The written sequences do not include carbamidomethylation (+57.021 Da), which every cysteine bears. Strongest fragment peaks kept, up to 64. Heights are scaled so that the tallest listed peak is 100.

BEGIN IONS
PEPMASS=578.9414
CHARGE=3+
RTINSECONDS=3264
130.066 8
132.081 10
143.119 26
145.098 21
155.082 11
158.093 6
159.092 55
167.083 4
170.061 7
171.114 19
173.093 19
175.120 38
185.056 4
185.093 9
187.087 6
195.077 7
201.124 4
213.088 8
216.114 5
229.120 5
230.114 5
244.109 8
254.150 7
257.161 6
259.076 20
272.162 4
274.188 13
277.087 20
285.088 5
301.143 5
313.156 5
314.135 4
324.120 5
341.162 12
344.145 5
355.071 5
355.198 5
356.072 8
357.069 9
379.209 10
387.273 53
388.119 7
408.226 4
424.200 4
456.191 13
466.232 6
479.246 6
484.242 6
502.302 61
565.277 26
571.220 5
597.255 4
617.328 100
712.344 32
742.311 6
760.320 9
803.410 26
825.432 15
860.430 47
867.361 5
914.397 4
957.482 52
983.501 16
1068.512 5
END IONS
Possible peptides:
1. VATTEM(+15.99)EPGWDDLVR (99%)
PTMs: oxidation on M6
Molecular formula: C74H115N19O27S
Matched intensity: 74%
Organism: Homo sapiens
Neutral mass: 1733.802 Da
Stretches of unproven order: V1-A2, T4-E7
Matched peaks: {"y1": 175.120, "y2": 274.188, "y3": 387.273, "y4": 502.302, "y5": 617.328, "y6": 803.410, "y7": 860.430, "y8": 957.482, "y8++": 479.246, "b2": 171.114, "b3": 272.162, "y1-NH3": 158.093, "y2-NH3": 257.161, "y9-H2O": 1068.512, "b3-H2O": 254.150, "b4-H2O": 355.198, "b5-H2O": 484.242, "b7-H2O": 760.320, "b9-H2O": 914.397, "a2": 143.119, "internal AT-CO": 145.098, "internal PG": 155.082, "internal AT": 173.093, "internal DL-CO": 201.124, "internal GW-CO": 216.114, "internal DL": 229.120, "internal GW": 244.109, "internal EM(+15.99)-H2O": 259.076, "internal EM(+15.99)": 277.087, "internal PGW": 341.162, "internal DDL": 344.145, "internal PGWD": 456.191, "internal PGWDD": 571.220, "imm(W)": 159.092}

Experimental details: Species: Homo sapiens. The peptides result from digestion with trypsin. Fragmentation: HCD.